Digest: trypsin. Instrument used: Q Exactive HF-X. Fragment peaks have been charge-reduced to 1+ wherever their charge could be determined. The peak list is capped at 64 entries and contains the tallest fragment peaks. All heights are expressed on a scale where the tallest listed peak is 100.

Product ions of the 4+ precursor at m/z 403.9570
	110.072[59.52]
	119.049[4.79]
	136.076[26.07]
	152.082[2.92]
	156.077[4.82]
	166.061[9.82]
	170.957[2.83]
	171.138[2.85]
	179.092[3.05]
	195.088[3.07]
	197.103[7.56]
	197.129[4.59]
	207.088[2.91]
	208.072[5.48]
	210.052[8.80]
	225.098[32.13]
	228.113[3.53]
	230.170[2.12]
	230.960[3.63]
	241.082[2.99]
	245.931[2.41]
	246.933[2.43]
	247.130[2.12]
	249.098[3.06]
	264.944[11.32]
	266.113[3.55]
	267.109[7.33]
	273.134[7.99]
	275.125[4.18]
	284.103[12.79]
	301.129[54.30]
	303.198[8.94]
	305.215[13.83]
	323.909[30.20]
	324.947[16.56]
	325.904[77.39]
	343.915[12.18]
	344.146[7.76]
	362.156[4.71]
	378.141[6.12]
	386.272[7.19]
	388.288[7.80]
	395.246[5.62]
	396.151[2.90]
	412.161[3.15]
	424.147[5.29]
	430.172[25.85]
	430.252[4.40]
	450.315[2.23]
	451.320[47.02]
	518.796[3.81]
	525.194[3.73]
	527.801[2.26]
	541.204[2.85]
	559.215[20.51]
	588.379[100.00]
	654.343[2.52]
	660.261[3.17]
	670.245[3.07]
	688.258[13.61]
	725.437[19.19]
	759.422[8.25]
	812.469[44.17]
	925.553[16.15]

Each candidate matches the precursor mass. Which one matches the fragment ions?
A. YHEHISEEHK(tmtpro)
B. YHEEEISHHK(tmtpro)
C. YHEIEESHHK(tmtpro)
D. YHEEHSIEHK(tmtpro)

Select B (YHEEEISHHK(tmtpro)).

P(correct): 0.99
Ion assignments: 110.072 Imm-H, 136.076 Imm-Y, 197.103 SH-CO internal, 207.088 SH-H2O internal, 225.098 SH internal, 247.130 HH-CO internal, 249.098 HE-H2O internal, 267.109 HE internal, 273.134 a2, 275.125 HH internal, 301.129 b2, 305.215 tag ion, 344.146 SHH-H2O internal, 362.156 SHH internal, 378.141 HEE-H2O internal, 396.151 HEE internal, 412.161 b3-H2O, 430.172 b3, 451.320 y1, 518.796 y6-H2O++, 525.194 HEEE internal, 527.801 y6++, 541.204 b4-H2O, 559.215 b4, 588.379 y2, 660.261 a5, 670.245 b5-H2O, 688.258 b5, 725.437 y3, 812.469 y4, 925.553 y5